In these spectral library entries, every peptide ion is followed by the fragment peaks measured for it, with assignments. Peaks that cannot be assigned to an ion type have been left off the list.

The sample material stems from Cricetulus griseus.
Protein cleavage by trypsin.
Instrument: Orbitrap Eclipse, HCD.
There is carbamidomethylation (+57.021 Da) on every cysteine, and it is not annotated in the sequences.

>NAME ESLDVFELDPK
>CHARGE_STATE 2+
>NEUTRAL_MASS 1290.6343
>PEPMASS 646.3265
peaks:
1) 120.081:0.047 <imm. F>
2) 129.102:0.077 <y1-H2O+>
3) 147.113:0.059 <y1+>
4) 173.129:0.055 <SL-CO internal>
5) 189.087:0.085 <a2+>
6) 199.072:0.153 <b2-H2O+>
7) 201.124:0.057 <SL internal>
8) 217.082:0.130 <b2+>
9) 225.124:0.064 <EL-H2O internal>
10) 226.155:0.085 <y2-H2O+>
11) 229.119:0.111 <LD internal>
12) 243.134:0.079 <EL internal>
13) 244.166:1.000 <y2+>
14) 277.119:0.070 <FE internal>
15) 312.156:0.205 <b3-H2O+>
16) 316.151:0.059 <SLD internal>
17) 359.194:0.110 <y3+>
18) 427.183:0.552 <b4-H2O+>
19) 445.194:0.090 <b4+>
20) 472.278:0.116 <y4+>
21) 505.230:0.104 <FELD internal>
22) 526.252:0.130 <b5-H2O+>
23) 601.320:0.239 <y5+>
24) 748.388:0.853 <y6+>
25) 847.457:0.287 <y7+>
26) 962.484:0.456 <y8+>
27) 1075.568:0.162 <y9+>
Estimated probability: 0.99

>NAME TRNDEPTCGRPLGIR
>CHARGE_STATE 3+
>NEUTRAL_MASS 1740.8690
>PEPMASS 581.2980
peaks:
1) 175.119:0.454 <y1+>
2) 241.130:0.140 <b2-NH3+>
3) 487.226:0.499 <b4+>
4) 555.362:0.366 <y5+>
5) 563.812:1.000 <y10++>
6) 575.294:0.260 <precursor-H2O+++>
7) 575.625:0.631 <precursor-NH3+++>
8) 594.266:0.261 <b10++>
9) 616.269:0.499 <b5+>
10) 619.328:0.090 <y11-H2O++>
11) 628.333:0.821 <y11++>
12) 685.846:0.138 <y12++>
13) 727.844:0.156 <b13++>
14) 728.346:0.210 <b13++ isotope>
15) 742.868:0.485 <y13++>
16) 751.457:0.153 <y7-NH3+>
17) 784.387:0.368 <b14++>
18) 814.373:0.129 <b7+>
Estimated probability: 0.99

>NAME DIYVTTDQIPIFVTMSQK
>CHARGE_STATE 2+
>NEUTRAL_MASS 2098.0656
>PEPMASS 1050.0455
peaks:
1) 201.124:0.291 <a2+>
2) 229.119:0.417 <b2+>
3) 235.144:0.097 <YV-CO internal>
4) 263.139:0.101 <YV internal>
5) 358.214:0.084 <PIF internal>
6) 362.204:0.154 <y3+>
7) 364.187:0.082 <a3+>
8) 392.182:1.000 <b3+>
9) 446.189:0.086 <TTDQ internal>
10) 457.281:0.075 <PIFV internal>
11) 463.256:0.083 <a4+>
12) 491.250:0.340 <b4+>
13) 493.243:0.129 <y4+>
14) 574.289:0.097 <b5-H2O+>
15) 592.299:0.157 <b5+>
16) 594.293:0.463 <y5+>
17) 675.337:0.106 <b6-H2O+>
18) 840.430:0.215 <y7+>
19) 936.431:0.102 <b8+>
20) 1033.545:0.064 <y9-NH3+>
21) 1163.649:0.248 <y10+>
22) 1274.682:0.072 <y11-NH3+>
23) 1291.711:0.158 <y11+>
24) 1406.734:0.186 <b12+>
25) 1407.738:0.218 <b12+ isotope>
26) 1507.781:0.250 <y13+>
27) 1608.830:0.387 <y14+>
28) 1609.833:0.449 <y14+ isotope>
29) 1707.897:0.067 <y15+>
Estimated probability: 0.99

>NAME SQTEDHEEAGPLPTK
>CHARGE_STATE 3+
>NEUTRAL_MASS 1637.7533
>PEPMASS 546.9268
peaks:
1) 147.113:0.111 <y1+>
2) 216.098:0.288 <b2+>
3) 345.214:0.412 <y3+>
4) 539.781:0.095 <y10++>
5) 540.927:0.067 <precursor-H2O+++>
6) 541.255:0.146 <precursor-NH3+++>
7) 555.351:0.074 <y5+>
8) 597.295:0.132 <y11++>
9) 612.372:0.119 <y6+>
10) 683.409:0.111 <y7+>
11) 703.334:0.115 <y13-H2O++>
12) 712.339:1.000 <y13++>
13) 767.855:0.242 <y14-NH3++>
14) 812.452:0.097 <y8+>
15) 941.494:0.085 <y9+>
Estimated probability: 0.99

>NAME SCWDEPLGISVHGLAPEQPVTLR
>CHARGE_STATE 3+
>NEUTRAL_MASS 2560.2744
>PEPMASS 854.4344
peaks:
1) 159.092:0.168 <imm. W>
2) 175.119:0.040 <y1+>
3) 220.076:0.124 <a2+>
4) 248.071:0.615 <b2+>
5) 302.115:0.058 <WD internal>
6) 431.157:0.091 <WDE internal>
7) 434.151:0.065 <b3+>
8) 462.146:0.041 <CWD internal>
9) 470.268:0.052 <y8++>
10) 549.178:0.114 <b4+>
11) 585.374:0.129 <y5+>
12) 659.370:0.118 <y12++>
13) 678.221:0.078 <b5+>
14) 713.432:0.073 <y6+>
15) 752.420:0.133 <y14++>
16) 837.473:0.160 <y16++>
17) 894.015:0.054 <y17++>
18) 934.035:0.039 <y18-NH3++>
19) 939.528:0.522 <y8+>
20) 942.541:1.000 <y18++>
21) 998.058:0.153 <y19-H2O++>
22) 1007.063:0.219 <y19++>
23) 1010.566:0.235 <y9+>
24) 1064.576:0.395 <y20++>
25) 1123.649:0.072 <y10+>
26) 1149.109:0.070 <y21-NH3++>
27) 1157.616:0.591 <y21++>
28) 1180.671:0.308 <y11+>
29) 1317.730:0.245 <y12+>
30) 1416.796:0.044 <y13+>
31) 1503.830:0.112 <y14+>
Estimated probability: 0.99